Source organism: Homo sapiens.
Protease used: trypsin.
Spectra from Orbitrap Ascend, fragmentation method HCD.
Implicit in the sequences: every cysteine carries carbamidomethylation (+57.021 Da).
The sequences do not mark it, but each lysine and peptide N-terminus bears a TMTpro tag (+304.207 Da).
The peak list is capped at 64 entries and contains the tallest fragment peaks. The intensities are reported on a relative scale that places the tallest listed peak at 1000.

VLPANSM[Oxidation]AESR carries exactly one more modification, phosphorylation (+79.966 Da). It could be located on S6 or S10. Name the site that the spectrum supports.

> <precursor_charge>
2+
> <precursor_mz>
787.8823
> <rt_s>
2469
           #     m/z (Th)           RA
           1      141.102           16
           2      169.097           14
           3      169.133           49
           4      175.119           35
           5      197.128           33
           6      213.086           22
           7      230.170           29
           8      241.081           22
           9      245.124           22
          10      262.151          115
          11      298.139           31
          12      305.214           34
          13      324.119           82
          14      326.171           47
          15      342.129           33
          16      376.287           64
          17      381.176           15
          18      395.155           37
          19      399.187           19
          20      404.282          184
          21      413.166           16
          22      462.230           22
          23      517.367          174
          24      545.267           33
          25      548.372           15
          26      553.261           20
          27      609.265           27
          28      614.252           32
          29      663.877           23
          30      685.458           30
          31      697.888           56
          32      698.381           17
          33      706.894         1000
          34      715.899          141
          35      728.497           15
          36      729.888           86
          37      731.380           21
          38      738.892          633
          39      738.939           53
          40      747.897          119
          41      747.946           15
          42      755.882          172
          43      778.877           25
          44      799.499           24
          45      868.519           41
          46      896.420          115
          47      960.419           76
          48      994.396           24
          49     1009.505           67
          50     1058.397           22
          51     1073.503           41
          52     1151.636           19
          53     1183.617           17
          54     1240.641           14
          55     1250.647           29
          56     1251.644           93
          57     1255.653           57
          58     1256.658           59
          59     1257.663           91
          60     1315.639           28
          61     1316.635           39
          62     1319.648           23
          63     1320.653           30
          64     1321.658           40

Localized to S6: VLPANS[Phospho]M[Oxidation]AESR. Ion evidence (y2 at 262.151, y4 at 462.230 and y5 at 609.265) fits S6, not S10.

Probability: 99%
Fragment ions: 738.892 [parent-H3PO4++] | 404.282 [b1] | 517.367 [b2] | 755.882 [parent-CH4SO++] | 262.151 [y2] | 960.419 [y9-H3PO4] | 376.287 [a1] | 1073.503 [y10-H3PO4] | 868.519 [b6-H3PO4] | 175.119 [y1] | 305.214 [cleaved tag] | 545.267 [y5-CH4SO] | 685.458 [b4] | 609.265 [y5] | 778.877 [parent-H2O++] | 799.499 [b5] | 994.396 [y9-CH4SO] | 1058.397 [y9] | 462.230 [y4] | 245.124 [y2-NH3]